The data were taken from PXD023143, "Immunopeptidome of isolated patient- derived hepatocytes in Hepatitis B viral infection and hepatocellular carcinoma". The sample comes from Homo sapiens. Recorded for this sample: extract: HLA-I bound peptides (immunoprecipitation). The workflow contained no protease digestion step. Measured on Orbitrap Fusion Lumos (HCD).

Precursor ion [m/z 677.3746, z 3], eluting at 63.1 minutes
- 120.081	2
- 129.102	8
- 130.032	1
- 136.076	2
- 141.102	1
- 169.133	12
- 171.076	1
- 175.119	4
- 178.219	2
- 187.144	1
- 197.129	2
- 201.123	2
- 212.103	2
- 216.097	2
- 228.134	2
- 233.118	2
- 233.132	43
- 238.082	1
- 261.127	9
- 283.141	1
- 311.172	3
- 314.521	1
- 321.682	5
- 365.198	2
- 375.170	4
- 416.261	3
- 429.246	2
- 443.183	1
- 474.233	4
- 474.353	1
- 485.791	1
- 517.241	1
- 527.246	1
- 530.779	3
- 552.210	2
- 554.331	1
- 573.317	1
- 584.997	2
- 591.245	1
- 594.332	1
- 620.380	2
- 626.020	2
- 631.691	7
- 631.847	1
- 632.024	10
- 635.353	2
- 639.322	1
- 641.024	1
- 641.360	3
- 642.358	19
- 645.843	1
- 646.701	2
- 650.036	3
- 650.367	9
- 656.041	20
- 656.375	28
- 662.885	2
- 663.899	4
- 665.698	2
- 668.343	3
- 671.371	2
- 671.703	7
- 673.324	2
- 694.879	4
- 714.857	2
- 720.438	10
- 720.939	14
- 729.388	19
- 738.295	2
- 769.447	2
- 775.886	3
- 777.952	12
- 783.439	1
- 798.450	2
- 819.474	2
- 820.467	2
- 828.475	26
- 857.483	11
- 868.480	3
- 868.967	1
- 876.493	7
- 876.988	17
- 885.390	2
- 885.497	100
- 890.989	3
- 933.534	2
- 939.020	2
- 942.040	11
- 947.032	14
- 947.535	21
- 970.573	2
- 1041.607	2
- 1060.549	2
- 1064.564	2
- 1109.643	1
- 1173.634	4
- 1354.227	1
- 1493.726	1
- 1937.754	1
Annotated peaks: y1 at 175.12; b2-CH4SO at 197.13; int. LS at 201.12; int. NT at 216.10; int. IN at 228.13; a2 at 233.13; b2 at 261.13; b3-CH4SO at 311.17; y5++ at 321.68; y6++ at 365.20; b3 at 375.17; y3 at 416.26; y7++ at 429.25; b8++ at 474.23; y8++ at 485.79; b5-CH4SO at 527.25; b9++ at 530.78; b5 at 591.25; y10++ at 620.38; y5 at 642.36; precursor-CH4SO+++ at 656.04; precursor-CH4SO+++ isotope at 656.38; y11++ at 663.90; precursor-H2O+++ at 671.37; precursor-NH3+++ at 671.70; b12++ at 694.88; y12++ at 720.44; y12++ isotope at 720.94; y6 at 729.39; y13++ at 777.95; y14-H2O++ at 819.47; y14++ at 828.48; y7 at 857.48; y15-H2O++ at 876.49; y15-NH3++ at 876.99; y15++ at 885.50; y16-NH3++ at 933.53; y16++ at 942.04; y8 at 970.57; b9 at 1060.55; b10 at 1173.63
Peptide call: M[Oxidation]INTDLSRILKSPEIQR
Certainty: high, 99%
Modifications: oxidation on M1
Elemental formula: C86H152N26O28S
Mass error: +1.5 ppm
Bond coverage: 14 of 16